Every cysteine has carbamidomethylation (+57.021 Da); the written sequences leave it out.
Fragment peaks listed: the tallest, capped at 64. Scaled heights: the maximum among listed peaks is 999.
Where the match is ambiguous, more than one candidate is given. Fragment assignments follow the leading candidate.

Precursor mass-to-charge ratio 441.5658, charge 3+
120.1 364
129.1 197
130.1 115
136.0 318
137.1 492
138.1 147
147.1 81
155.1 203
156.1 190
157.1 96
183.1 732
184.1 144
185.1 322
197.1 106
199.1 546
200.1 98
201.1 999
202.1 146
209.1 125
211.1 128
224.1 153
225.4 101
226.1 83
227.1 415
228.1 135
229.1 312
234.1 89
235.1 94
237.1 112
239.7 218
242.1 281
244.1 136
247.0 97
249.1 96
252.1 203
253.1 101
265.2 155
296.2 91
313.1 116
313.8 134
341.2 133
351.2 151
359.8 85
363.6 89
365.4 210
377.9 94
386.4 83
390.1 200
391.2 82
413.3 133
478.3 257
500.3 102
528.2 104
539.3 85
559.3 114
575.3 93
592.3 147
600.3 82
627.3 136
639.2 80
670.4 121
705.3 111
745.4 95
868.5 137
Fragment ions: 155.1 = y1 +K(+8.01), 242.1 = y2 +S, 341.2 = y3 +V, 478.3 = y4 +H, 592.3 = y5 +N, 705.3 = y6 +L, 868.5 = y7 +Y, 229.1 = b2 +EV, 137.1 = y1-H2O, 224.1 = y2-H2O, 211.1 = b2-H2O, 201.1 = a2, 136.0 = Y immonium
Assignment: EVPEYLNHVSK(+8.01)
Match probability: 99%
Modifications: a heavy SILAC label on K11
Chemical formula: C53[13C]6H91N13[15N]2O19
Calculated monoisotopic mass: 1321.6758 Da
Mass error: -0.1 ppm
Bond coverage: 8 of 10
Protein: Cullin-4A (CUL4A, Q13619)
Position in protein: 255-265
Organism: Homo sapiens
Observed mass: 1321.676 Da
Order taken from the database: E1-V2, P3-E4

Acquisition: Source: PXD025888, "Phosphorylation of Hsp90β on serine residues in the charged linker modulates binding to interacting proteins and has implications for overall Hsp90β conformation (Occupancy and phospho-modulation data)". This sample is of Homo sapiens origin. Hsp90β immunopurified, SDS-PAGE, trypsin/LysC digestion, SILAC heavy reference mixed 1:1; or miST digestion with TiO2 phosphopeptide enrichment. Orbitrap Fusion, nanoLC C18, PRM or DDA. The experiment used Orbitrap Fusion as its mass spectrometer. Expect fragment mass errors of up to 0.5 m/z.